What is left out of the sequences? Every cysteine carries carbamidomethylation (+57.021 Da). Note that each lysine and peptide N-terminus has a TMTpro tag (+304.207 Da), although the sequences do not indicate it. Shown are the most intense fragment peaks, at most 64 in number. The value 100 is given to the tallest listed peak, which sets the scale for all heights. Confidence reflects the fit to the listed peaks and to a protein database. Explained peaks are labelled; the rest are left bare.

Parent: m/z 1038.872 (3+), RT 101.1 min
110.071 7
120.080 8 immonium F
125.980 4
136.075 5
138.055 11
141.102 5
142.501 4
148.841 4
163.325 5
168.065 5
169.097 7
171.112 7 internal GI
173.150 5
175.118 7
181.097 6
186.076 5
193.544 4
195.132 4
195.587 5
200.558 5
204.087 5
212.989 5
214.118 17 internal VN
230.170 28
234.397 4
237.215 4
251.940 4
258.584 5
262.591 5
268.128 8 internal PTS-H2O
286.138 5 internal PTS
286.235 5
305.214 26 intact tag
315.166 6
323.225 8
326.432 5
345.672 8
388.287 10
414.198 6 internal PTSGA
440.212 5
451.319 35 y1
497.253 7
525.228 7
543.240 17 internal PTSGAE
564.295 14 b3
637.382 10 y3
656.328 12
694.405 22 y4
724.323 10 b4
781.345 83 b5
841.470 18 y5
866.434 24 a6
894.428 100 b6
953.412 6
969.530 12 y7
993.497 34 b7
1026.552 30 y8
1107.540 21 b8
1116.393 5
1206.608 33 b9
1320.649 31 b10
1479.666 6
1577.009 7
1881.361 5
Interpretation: GSDCGIVNVNIPTSGAEIGGAFGGEK
Estimated probability: 0.99
Chemical formula: C121[13C]14H218N32[15N]4O45S; Theoretical neutral mass: 3113.5949 Da; Matched intensity: 69%; Bond coverage: 14 of 25; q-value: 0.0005; Protein: Alpha-aminoadipic semialdehyde dehydrogenase (Aldh7a1, Q9DBF1); Species: Mus musculus; Stretches of unproven order: G1-D3, I11-I18, G20-A21, G24-E25

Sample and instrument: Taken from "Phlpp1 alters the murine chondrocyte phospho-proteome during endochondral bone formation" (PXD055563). The sample was sourced from Mus musculus. Experimental condition: material: chondrocytes; extract: total protein (unenriched); fraction: 02. Cleaved with trypsin. Recorded on Orbitrap Fusion Lumos.